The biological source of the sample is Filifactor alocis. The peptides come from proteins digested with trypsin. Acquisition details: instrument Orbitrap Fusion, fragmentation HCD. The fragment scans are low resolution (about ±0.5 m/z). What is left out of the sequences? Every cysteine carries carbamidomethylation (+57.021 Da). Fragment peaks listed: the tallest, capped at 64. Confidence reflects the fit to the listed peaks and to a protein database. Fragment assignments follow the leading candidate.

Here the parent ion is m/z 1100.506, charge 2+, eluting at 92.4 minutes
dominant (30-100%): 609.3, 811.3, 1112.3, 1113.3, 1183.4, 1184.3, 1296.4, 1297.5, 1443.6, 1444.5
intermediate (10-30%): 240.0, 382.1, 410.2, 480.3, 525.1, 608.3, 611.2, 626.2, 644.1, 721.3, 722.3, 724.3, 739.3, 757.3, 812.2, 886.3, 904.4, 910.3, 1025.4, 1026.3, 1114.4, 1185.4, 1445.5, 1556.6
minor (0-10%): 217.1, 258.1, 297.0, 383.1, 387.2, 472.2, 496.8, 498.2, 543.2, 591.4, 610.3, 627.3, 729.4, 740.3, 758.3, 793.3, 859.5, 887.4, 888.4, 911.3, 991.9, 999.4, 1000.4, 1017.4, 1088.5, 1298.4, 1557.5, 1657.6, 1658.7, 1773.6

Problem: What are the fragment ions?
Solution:
| m/z | ion |
|---|---|
| 480.3 | y4 |
| 609.3 | y5 |
| 724.3 | y6 |
| 811.3 | y7 |
| 910.3 | y8 |
| 1025.4 | y9 |
| 1112.3 | y10 |
| 1183.4 | y11 |
| 1296.4 | y12 |
| 1443.6 | y13 |
| 1556.6 | y14 |
| 1657.6 | y15 |
| 258.1 | b2 |
| 543.2 | b5 |
| 644.1 | b6 |
| 757.3 | b7 |
| 904.4 | b8 |
| 1017.4 | b9 |
| 1088.5 | b10 |
| 793.3 | y7-H2O |
| 240.0 | b2-H2O |
| 297.0 | b3-H2O |
| 410.2 | b4-H2O |
| 525.1 | b5-H2O |
| 626.2 | b6-H2O |
| 739.3 | b7-H2O |
| 886.3 | b8-H2O |
| 999.4 | b9-H2O |
| 729.4 | a7 |
| 610.3 | y5 isotope |
| 758.3 | b7 isotope |
| 812.2 | y7 isotope |
| 911.3 | y8 isotope |
| 1026.3 | y9 isotope |
| 1113.3 | y10 isotope |
| 1184.3 | y11 isotope |
| 1297.5 | y12 isotope |
| 1444.5 | y13 isotope |
| 1557.5 | y14 isotope |
| 1658.7 | y15 isotope |

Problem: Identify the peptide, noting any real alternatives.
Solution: EQGLDTLFLASDVSDESSMR 99%

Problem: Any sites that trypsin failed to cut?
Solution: Zero missed sites.

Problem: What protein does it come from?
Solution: 3-oxoacyl-[acyl-carrier-protein] reductase (HMPREF0389_00904, D6GQC9), residues 49 to 68.

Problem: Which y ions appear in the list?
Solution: y4, y5, y6, y7, y8, y9, y10, y11, y12, y13, y14 and y15.